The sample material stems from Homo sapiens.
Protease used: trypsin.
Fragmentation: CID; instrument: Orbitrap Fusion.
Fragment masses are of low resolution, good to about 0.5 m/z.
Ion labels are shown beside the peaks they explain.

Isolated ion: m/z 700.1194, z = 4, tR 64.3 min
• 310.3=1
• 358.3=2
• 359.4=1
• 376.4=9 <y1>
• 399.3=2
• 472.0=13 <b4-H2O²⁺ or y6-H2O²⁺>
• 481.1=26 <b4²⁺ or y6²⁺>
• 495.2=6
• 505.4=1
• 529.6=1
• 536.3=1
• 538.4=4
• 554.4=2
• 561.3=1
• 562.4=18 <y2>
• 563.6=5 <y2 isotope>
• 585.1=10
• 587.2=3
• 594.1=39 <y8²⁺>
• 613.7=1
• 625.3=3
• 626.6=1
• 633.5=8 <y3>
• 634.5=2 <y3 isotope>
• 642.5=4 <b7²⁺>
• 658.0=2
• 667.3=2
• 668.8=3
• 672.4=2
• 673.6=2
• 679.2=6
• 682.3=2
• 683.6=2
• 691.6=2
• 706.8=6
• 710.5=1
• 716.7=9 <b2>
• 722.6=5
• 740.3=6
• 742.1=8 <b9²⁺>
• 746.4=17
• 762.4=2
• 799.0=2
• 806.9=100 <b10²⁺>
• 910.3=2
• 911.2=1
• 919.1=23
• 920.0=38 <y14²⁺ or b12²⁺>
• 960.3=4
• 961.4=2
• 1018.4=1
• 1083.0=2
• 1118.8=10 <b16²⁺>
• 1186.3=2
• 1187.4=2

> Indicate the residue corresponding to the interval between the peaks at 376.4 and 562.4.
Delta = 186.0; match: tryptophan (W) (residue mass 186.1).

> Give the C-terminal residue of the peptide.
Lysine, i.e. K.

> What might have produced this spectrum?
1. [TMT6plex]-K[TMT6plex]EDEPPEQAEPEPTEAWK[TMT6plex] | very high

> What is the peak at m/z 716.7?
Ion b2 is the peak at m/z 716.7: the first 2 residues (KE), charge 1+.

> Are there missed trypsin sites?
The chain stayed uncut after K1, which makes 1.

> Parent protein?
Protein 4.1 (EPB41, P11171), residues 598 to 615.